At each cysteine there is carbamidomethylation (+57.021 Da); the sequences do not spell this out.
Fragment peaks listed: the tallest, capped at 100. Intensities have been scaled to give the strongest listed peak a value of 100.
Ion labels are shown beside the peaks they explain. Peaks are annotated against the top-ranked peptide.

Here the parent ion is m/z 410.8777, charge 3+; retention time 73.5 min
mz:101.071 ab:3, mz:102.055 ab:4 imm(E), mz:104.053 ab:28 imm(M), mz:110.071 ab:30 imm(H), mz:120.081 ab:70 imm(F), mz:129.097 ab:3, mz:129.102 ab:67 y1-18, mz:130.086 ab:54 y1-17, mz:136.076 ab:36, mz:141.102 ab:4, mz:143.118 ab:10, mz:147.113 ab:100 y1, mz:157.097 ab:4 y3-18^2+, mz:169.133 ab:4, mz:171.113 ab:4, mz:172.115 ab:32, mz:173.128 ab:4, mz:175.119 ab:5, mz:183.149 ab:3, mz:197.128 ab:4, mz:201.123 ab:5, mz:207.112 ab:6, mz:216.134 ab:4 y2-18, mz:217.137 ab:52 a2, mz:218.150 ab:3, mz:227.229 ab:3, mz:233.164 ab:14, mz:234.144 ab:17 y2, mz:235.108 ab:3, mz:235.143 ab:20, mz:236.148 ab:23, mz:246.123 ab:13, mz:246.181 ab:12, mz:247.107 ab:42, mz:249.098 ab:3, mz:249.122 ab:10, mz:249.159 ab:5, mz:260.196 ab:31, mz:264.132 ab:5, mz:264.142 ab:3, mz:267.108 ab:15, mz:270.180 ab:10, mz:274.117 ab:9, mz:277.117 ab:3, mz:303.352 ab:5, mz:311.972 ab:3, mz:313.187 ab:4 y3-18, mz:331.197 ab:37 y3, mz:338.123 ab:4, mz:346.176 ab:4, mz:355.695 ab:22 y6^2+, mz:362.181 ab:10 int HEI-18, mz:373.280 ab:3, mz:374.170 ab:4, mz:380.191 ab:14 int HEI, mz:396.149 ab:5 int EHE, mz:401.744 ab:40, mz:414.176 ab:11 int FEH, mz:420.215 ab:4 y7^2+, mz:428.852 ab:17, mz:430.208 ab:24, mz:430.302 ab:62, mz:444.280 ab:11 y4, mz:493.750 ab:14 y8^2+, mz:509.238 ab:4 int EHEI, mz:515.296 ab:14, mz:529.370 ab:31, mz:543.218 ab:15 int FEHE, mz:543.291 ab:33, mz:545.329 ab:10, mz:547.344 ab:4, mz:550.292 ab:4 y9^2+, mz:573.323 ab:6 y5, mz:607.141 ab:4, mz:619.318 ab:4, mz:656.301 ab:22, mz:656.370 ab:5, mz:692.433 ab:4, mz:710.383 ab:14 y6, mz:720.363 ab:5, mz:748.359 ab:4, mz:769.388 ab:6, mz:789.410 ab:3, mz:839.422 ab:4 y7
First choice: MIFEHEIPSK
ID confidence: 0.99
PTMs: none; Elemental formula: C56H87N13O16S; Error: -0.1 ppm; Matched intensity: 48%; Bonds covered: 9 of 9; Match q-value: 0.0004; Measured neutral mass: 1229.611 Da

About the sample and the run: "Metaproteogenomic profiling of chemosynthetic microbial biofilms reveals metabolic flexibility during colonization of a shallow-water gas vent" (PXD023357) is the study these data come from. Recorded for this sample: organism: microbial mat metagenome (Epsilon- and Gammaproteobacteria); material: filamentous microbial biofilm; setting: shallow-water marine gas vent, about 3 m depth; extract: total protein, Laemmli buffer and urea, in-gel trypsin digest; method: label-free nanoLC-MS/MS, C18, Q Exactive HF, data-dependent acquisition. Enzyme: trypsin.